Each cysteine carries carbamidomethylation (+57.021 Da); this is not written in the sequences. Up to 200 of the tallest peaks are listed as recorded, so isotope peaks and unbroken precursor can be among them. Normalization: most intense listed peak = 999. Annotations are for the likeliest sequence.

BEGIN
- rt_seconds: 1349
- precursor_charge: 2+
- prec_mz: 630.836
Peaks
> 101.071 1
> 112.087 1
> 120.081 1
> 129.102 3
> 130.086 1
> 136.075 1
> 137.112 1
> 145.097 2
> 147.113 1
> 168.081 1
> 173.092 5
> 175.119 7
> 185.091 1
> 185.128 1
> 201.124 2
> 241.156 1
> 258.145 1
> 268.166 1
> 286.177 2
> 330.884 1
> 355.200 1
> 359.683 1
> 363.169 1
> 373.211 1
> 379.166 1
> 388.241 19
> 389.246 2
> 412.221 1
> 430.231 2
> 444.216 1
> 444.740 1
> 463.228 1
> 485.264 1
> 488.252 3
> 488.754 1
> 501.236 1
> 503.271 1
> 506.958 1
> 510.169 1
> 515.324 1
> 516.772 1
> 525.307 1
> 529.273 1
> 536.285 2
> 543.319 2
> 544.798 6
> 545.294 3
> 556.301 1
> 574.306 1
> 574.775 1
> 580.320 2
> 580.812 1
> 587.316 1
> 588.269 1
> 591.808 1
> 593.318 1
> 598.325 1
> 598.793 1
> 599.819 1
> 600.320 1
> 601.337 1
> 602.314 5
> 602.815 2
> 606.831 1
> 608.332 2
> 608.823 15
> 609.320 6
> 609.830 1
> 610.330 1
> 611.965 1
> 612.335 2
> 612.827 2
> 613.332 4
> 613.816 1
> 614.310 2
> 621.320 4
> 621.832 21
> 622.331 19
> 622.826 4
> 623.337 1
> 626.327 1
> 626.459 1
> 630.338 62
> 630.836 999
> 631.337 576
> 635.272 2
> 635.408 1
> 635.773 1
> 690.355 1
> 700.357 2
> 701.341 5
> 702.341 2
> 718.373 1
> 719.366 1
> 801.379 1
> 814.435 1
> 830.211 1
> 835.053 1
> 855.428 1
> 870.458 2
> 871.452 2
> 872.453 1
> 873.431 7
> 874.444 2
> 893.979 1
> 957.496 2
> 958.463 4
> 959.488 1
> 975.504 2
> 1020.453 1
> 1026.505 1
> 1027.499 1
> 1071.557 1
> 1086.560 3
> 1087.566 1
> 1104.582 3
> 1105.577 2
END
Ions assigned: 175.12 y1 +R; 388.24 y3 +GR; 503.27 y4 +D; 574.31 y5 +A; 718.37 y7 +SG; 359.68 y7^2; 444.74 y9^2 +GL; 975.50 y10 +S; 488.25 y10^2; 544.80 y11^2 +L; 580.32 y12^2 +A; 173.09 b2 +TA; 286.18 b3 +L; 373.21 b4 +S; 430.23 b5 +G; 543.32 b6 +L; 873.43 b10; 1086.56 b12 +GR; 485.26 y4-H2O; 556.30 y5-H2O; 614.31 y6-NH3; 700.36 y7-H2O; 701.34 y7-NH3; 814.44 y8-NH3; 870.46 y9-H2O; 871.45 y9-NH3; 957.50 y10-H2O; 958.46 y10-NH3; 1071.56 y11-NH3; 536.29 y11-NH3^2; 268.17 b3-H2O; 355.20 b4-H2O; 412.22 b5-H2O; 525.31 b6-H2O; 612.34 b7-H2O; 855.43 b10-H2O; 145.10 a2; 515.32 a6; 621.83 precursor-H2O^2; 630.84 precursor^2; 185.13 int. AL; 201.12 int. LS; 258.15 int. LSG; 112.09 Imm-R-NH3; 389.25 y3 13C; 488.75 y10^2 13C; 545.29 y11^2 13C; 622.33 precursor-H2O^2 13C; 631.34 precursor^2 13C; 702.34 y7-NH3 13C; 872.45 y9-NH3 13C; 1087.57 b12 13C
Best candidate: TALSGLSGADGRR
P(correct): 99%
Chemical formula: C50H89N19O19 | Calculated mass: 1259.6582 Da | Order not shown by the fragments: S7-G8, G11-R12

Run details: Sample details: run type: standard. Tandem mass spectra were obtained by HCD. No biological sample was used; the peptides were synthesised.